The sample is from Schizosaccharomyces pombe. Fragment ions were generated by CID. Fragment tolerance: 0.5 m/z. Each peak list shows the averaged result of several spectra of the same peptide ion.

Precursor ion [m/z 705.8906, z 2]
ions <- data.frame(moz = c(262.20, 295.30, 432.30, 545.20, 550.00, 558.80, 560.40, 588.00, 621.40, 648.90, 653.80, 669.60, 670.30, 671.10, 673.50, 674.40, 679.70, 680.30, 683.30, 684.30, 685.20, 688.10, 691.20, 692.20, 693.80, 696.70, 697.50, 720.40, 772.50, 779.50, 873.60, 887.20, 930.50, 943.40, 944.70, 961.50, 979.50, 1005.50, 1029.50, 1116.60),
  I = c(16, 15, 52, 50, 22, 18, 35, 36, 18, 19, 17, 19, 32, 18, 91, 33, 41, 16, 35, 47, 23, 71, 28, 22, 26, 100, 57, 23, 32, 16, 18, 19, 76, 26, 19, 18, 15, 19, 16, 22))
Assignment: FFSVGTVIQGLSR
P(correct): 99%
Runners-up: none close
Elemental formula: C65H103N17O18; Intensity explained: 49%; Taxon: Schizosaccharomyces pombe
Explained peaks:
- y2 +SR, 262.20
- y4 +GL, 432.30
- y5 +Q, 560.40
- y6 +I, 673.50
- y7 +V, 772.50
- y8 +T, 873.60
- y9 +G, 930.50
- y10 +V, 1029.50
- y11 +S, 1116.60
- y11^2+, 558.80
- b2 +FF, 295.30
- b9, 979.50
- y11-18^2+, 550.00
- b6-18, 621.40
- b7-18, 720.40
- b9-18, 961.50
- precursor-18^2+, 696.70
- y6 isotope, 674.40